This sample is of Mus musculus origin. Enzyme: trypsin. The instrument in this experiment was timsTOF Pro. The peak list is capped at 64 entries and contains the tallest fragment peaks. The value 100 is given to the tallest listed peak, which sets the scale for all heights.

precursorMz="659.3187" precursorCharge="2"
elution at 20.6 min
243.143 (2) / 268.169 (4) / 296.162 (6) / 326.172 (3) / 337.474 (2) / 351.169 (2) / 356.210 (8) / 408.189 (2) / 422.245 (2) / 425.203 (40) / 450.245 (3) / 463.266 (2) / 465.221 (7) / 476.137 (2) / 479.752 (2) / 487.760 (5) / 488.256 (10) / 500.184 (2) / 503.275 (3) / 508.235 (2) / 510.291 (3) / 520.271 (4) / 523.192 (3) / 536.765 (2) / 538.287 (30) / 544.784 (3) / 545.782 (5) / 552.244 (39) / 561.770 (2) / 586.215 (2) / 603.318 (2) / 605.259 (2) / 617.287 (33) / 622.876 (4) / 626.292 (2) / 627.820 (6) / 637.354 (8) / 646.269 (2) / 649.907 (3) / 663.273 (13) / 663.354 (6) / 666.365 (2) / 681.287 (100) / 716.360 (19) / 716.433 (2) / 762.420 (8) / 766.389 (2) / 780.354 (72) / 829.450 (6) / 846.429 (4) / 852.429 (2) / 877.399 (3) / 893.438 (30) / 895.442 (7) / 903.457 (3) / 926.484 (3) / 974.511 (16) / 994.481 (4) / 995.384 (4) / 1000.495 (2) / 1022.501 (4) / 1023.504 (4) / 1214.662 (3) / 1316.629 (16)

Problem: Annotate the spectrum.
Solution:
y7	681.287
y8	780.354
b4	425.203
y6	552.244
y7-CH4SO	617.287
b5	538.287
y9	893.438
y8-CH4SO	716.360
y7-H2O	663.273
b6	637.354
b3	296.162
b5-H2O	520.271
a5	510.291
y3	351.169
y4	408.189

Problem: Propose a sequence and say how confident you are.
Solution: [Gln->pyro-Glu]-QAIELVESGGM[Oxidation]GK
ID confidence: 0.99
Further peaks fit a co-eluting peptide: DLNPDVNVFQR [z=2] - y3 450.245, y5 663.354, y6 762.420, y8 974.511